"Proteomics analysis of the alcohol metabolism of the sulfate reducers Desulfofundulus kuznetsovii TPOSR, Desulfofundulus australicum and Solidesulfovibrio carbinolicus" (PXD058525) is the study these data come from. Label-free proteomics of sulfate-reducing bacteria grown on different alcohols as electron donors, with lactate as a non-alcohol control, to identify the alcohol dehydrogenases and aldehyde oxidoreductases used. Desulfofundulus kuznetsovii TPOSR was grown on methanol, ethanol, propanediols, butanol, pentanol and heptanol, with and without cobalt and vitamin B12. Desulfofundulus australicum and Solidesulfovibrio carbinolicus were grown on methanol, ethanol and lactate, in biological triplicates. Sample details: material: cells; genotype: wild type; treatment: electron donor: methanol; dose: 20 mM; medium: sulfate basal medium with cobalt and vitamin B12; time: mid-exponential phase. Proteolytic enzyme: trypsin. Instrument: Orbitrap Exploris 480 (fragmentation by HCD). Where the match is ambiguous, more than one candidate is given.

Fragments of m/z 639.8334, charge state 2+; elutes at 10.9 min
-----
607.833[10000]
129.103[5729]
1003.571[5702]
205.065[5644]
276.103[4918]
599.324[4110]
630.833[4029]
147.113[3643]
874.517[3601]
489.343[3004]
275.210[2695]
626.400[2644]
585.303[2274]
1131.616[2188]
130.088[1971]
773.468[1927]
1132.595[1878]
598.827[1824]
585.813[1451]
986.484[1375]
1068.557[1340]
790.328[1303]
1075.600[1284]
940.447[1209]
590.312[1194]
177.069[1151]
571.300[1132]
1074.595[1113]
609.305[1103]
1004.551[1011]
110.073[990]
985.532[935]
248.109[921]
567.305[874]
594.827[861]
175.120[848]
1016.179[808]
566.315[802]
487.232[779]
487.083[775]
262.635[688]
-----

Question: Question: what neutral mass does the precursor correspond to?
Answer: 1277.652 Da. Working: subtract the proton mass 1.00728 from the m/z, then multiply by 2.

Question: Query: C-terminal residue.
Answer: Lysine, i.e. K.

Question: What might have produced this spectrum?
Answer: M[Oxidation]GAETFHTLKK [99%]

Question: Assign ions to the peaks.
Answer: prec-CH4SO++ = 607.833, y1-H2O = 129.103, y8 = 1003.571, b2 = 205.065, b3 = 276.103, prec-H2O++ = 630.833, y1 = 147.113, y7 = 874.517, y4 = 489.343, y2 = 275.210, y5 = 626.400, y10 = 1131.616, y1-NH3 = 130.088, y6 = 773.468, b10-CH4SO = 1068.557, b7 = 790.328, y9 isotope = 1075.600, a2 = 177.069, y9 = 1074.595, imm(H) = 110.073, a3 = 248.109, y10++ = 566.315, int. TFHT = 487.232

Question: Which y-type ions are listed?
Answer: y1, y2, y4, y5, y6, y7, y8, y9 and y10.

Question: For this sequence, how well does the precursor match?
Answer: The calculated m/z is 639.8292, so the error is +6.6 ppm.

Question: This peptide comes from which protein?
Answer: Enolase (eno, A0A4P6HMR9, Solidesulfovibrio carbinolicus), residues 181 to 191.

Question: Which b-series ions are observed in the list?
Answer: b2, b3 and b7.